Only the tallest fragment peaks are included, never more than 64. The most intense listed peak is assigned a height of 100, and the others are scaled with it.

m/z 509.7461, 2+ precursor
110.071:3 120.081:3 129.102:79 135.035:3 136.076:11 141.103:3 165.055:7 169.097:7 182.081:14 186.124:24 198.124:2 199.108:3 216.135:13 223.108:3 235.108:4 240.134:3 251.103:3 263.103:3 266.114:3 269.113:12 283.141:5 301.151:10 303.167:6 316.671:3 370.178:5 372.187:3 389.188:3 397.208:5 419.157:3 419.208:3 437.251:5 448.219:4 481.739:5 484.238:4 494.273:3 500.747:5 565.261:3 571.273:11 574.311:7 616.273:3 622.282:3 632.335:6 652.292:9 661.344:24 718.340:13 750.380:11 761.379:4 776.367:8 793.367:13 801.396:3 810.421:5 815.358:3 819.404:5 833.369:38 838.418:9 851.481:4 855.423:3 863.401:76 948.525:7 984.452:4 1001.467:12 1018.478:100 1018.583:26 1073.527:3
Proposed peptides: {"GKDFSSKSY": "almost certain"}
Modified residues: none | Elemental formula: C45H67N11O16 | Calculated mass: 1017.4767 Da | Backbone bonds with an ion: 7 of 8 | Organism: Homo sapiens | Stretches of unproven order: G1-K2
Assigned peaks: y(1) 182.081, y(2) 269.113, y(3) 397.208, y(4) 484.238, y(5) 571.273, y(6) 718.340, y(7) 833.369, b(2) 186.124, b(3) 301.151, b(4) 448.219, b(6) 622.282, b(7) 750.380, b(8)++ 419.208, y(2)-H2O 251.103, y(7)-H2O 815.358, b(2)-NH3 169.097, b(3)-H2O 283.141, b(8)-H2O 819.404, p 1018.478, internal SSK 303.167, imm(F) 120.081, imm(Y) 136.076
Apparently also in the isolation window: GVSDSHRVY, charge 2, m/z 510.25; its peaks: y(3) 437.251, y(4) 574.311, y(5) 661.344, y(6) 776.367, b(8) 838.418, y(7) 863.401

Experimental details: Sample species: Homo sapiens. Experimental condition: material: primary tumor tissue (colon); clinical group: colorectal adenocarcinoma; extract: HLA class I peptides (W6/32 immunoprecipitation). Enzyme: none (no digestion step). The peptides were measured on Orbitrap Ascend.